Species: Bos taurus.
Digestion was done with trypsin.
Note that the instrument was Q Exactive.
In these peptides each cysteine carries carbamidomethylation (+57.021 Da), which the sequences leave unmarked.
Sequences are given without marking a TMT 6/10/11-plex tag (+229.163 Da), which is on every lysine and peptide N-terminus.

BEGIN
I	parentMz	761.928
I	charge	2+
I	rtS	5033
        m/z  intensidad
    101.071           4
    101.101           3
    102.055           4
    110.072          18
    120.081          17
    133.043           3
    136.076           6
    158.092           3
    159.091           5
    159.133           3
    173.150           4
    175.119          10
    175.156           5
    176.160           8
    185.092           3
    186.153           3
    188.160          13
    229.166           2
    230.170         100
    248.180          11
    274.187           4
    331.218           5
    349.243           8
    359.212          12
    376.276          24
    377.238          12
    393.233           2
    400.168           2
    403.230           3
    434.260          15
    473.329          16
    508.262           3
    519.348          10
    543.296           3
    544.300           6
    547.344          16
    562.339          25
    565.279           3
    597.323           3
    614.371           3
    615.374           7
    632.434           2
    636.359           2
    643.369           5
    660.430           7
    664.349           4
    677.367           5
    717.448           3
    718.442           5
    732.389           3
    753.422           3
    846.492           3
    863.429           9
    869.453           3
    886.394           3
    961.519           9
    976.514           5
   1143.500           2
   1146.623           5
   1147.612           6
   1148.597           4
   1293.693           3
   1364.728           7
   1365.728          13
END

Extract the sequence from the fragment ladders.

At charge 2+, a precursor m/z of 761.928 gives a neutral mass of 1521.841 Da.

Series: y; read from: C-terminus; start: water plus a proton (19.018):
y1 376.276: +357.258 = K(+229.16)
y ion 562.339: +186.063 = a gap that may be W, or A + D, or E + G (this step gives no order)
y ion 677.367: +115.028 = D
y ion 863.429: +186.062 = a gap that may be W, or A + D, or E + G (this step gives no order)
y ion 976.514: +113.085 = L/I
y ion 1146.623: +170.109 = a gap that may be A + V, or G + L/I (this step gives no order)
What remains between the final y ion and the whole peptide (MH+)? 376.23 = F with the terminal +229.16

b ladder, read from the N-terminal end, beginning with a proton (1.007):
b1 377.238: +376.231 = F with the terminal +229.16
b2 434.260: +57.022 = G
b3 547.344: +113.084 = L/I
b4 660.430: +113.086 = L/I
b5 717.448: +57.018 = G
b6 846.492: +129.044 = E
b7 961.519: +115.027 = D
What is left from the last b ion to MH+ less water: 543.32 = a gap that may be K(+229.16) + W (this step gives no order)

So far the sequence reads FGLLGED[186.063 Da]K, with masses in place of the unread parts. Mass does not tell L from I, so L stands for either.

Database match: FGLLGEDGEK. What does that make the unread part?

186.063 = GE (calculated 186.064)
The whole peptide comes to 1521.844 Da, against 1521.841 measured.

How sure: 99%
Peak assignments:
376.276 → y1
562.339 → y3
677.367 → y4
863.429 → y6
976.514 → y7
1146.623 → y9
377.238 → b1
434.260 → b2
547.344 → b3
660.430 → b4
717.448 → b5
846.492 → b6
961.519 → b7
349.243 → a1
519.348 → a3
632.434 → a4
753.422 → parent-NH3^2
102.055 → Imm-E
120.081 → Imm-F
230.170 → whole tag